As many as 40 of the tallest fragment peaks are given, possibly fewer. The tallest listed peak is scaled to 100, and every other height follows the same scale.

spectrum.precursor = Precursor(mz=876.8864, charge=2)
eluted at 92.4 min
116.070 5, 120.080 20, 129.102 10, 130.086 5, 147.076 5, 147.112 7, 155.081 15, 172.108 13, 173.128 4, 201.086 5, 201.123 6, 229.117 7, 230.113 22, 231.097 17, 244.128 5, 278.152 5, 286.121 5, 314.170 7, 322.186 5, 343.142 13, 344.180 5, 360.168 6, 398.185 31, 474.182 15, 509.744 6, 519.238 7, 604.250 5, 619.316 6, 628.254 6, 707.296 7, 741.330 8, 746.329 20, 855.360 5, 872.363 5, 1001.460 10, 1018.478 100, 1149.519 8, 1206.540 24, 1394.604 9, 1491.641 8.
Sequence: GGFPGMGMPGNMNNLMK
Confidence in the match: secure, 99%
Modified residues: none
Mass error: -1.9 ppm
Bond coverage: 8 of 16
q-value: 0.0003
Organism: Blautia producta
Neutral mass: 1751.758 Da
Order not shown by the fragments: G1-F3, G5-M6, P9-M12, N13-L15
Marked peaks:
147.112,y1
278.152,y2
619.316,y5
1018.478,y9
509.744,y9++
1149.519,y10
1206.540,y11
1394.604,y13
1491.641,y14
746.329,y14++
604.250,b7
129.102,y1-H2O
130.086,y1-NH3
1001.460,y9-NH3
398.185,b5-H2O
155.081,internal-PG
286.121,internal-PGM
343.142,internal-PGMG
474.182,internal-PGMGM
120.080,imm(F)

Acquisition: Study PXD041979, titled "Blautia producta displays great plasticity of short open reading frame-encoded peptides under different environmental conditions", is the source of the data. The analysed material came from Blautia producta ATCC 27340 = DSM 2950. Sample conditions: strain: DSM 2950; genome: CP039126; material: cells; time: exponential phase; medium: YCFA; extract: low-molecular-weight fraction, basic depletion (ACN/TEAB). The proteins underwent trypsin digestion. Fragmented using HCD.